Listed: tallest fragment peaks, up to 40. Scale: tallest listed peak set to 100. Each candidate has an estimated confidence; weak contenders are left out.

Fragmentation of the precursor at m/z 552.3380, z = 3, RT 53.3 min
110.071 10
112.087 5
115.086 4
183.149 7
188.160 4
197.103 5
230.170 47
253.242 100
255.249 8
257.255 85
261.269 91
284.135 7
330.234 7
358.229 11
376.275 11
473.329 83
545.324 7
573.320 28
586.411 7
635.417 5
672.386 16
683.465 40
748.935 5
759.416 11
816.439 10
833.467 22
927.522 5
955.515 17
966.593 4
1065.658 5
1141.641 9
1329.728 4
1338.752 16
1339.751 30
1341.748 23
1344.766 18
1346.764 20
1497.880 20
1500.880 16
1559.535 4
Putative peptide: [TMT6plex]-QSQVSGRPLPK[TMT6plex]
Posterior probability: 0.99
Formula: C67[13C]8H129N19[15N]2O20; Calculated mass: 1653.9932 Da; Mass error: -0.6 ppm; Share of listed intensity explained: 37%; Backbone bonds with an ion: 9 of 10; Protein match: Uncharacterized protein (MGAL_10B086313, A0A8B6H7L9); Residues the ladder does not order: S2-Q3
Explained peaks: {"112.087": "immonium R-17", "230.170": "whole tag", "330.234": "a1", "358.229": "b1", "376.275": "y1", "473.329": "y2", "545.324": "a3", "573.320": "b3", "586.411": "y3", "672.386": "b4", "683.465": "y4", "759.416": "b5", "816.439": "b6", "955.515": "b7-17", "966.593": "y7-17", "1065.658": "y8-17"}

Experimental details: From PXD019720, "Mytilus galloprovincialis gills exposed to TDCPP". The sample was sourced from Mytilus galloprovincialis. Proteins were cut into peptides with trypsin. Source instrument: LTQ Orbitrap Elite.